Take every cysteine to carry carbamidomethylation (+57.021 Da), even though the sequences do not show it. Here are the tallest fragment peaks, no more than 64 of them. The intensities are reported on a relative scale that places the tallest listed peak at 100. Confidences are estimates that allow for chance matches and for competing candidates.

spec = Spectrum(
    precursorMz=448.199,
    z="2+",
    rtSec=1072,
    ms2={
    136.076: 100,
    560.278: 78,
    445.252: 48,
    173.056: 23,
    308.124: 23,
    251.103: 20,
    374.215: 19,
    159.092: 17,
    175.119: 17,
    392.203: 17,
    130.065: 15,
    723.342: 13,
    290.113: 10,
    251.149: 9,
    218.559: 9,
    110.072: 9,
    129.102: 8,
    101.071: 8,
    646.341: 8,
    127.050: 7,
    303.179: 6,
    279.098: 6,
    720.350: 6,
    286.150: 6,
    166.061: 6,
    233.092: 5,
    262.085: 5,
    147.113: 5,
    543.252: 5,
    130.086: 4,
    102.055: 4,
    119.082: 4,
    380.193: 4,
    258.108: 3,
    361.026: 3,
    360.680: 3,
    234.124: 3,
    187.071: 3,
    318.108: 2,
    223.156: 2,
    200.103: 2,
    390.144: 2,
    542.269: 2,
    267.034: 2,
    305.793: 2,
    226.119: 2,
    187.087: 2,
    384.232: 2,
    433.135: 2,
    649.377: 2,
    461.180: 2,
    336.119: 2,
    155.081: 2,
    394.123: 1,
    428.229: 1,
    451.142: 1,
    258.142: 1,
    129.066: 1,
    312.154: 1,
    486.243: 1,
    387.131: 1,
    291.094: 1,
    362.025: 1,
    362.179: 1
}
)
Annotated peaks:
ion	m/z
immonium Y	136.076
y(5)	560.278
y(4)	445.252
b(2)	173.056
a(3)	308.124
internal N(deam)Y-CO	251.103
y(3)	374.215
y(1)	175.119
y(6)	723.342
immonium Q	101.071
y(2)	303.179
internal N(deam)Y	279.098
y(2)-NH3	286.150
y(5)-NH3	543.252
internal DAA	258.108
internal DA	187.071
b(3)-H2O	318.108
internal AQ	200.103
y(5)-H2O	542.269
b(4)-H2O	433.135
b(3)	336.119
internal N(deam)YD	394.123
y(4)-NH3	428.229
b(4)	451.142
y(6)²⁺	362.179
Top candidate: GN(deam)YDAAQR
Assignment confidence: high, 98%
Molecular formula: C36H54N12O15
Calculated mass: 894.3832 Da
Backbone bonds with an ion: 6 of 7
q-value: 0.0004
Species: Homo sapiens
Order not fixed by the main ion series: G1-N2

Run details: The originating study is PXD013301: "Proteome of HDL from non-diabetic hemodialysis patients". This one is from Homo sapiens. Sample conditions: material: HDL from plasma; clinical group: hemodialysis, non-diabetic. Protease: trypsin. Spectra from Q Exactive.